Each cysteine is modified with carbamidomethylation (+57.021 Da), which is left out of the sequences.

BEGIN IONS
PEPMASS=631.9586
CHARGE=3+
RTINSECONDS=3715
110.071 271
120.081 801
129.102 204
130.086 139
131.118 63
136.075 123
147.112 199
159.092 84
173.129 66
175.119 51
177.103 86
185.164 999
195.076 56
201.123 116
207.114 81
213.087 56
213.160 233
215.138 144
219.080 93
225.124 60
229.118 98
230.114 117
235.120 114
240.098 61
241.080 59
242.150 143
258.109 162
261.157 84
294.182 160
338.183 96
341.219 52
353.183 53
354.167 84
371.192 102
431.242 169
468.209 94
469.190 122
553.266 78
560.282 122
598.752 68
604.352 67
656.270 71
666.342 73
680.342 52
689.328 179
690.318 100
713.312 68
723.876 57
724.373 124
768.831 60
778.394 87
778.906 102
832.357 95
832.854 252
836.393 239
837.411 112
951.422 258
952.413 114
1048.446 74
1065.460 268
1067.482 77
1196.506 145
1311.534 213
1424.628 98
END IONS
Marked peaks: 147.112 is y1 +K | 294.182 is y2 +F | 431.242 is y3 +H | 560.282 is y4 +E | 689.328 is y5 +E | 836.393 is y6 +F | 951.422 is y7 +D | 1065.460 is y8 +N | 1196.506 is y9 +M | 598.752 is y9^2 | 1311.534 is y10 +D | 656.270 is y10^2 | 1424.628 is y11 +L | 213.160 is b2 +VL | 341.219 is b3 +Q | 129.102 is y1-H2O | 130.086 is y1-NH3 | 1048.446 is y8-NH3 | 832.357 is y13-H2O^2 | 832.854 is y13-NH3^2 | 185.164 is a2 | 201.123 is internal LD-CO | 229.118 is internal LD | 230.114 is internal QE-CO | 240.098 is internal QE-H2O | 242.150 is internal LQ | 258.109 is internal QE | 353.183 is internal LQE-H2O | 371.192 is internal LQE | 110.071 is imm H | 120.081 is imm F
Candidates, best first:
#1 VLQELDMNDFEEHFK (confidence 0.99)
Molecular formula: C84H124N20O28S; Monoisotopic mass: 1892.8615 Da; Share of listed intensity explained: 69%; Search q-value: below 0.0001; Protein: Formin-like protein 1 (Fmnl1, Q9JL26); Taxon: Mus musculus; Neutral mass: 1892.854 Da; Order taken from the database: V1-L2

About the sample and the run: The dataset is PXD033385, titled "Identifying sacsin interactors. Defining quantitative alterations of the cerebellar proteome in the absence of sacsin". Organisms in this study: Homo sapiens and Mus musculus. Experimental condition: strain: C57BL/6; material: cerebellum; genotype: wild type; extract: whole tissue lysate (8 M urea); method: Orbitrap Exploris 480. The protease here was trypsin. The method of fragmentation was HCD.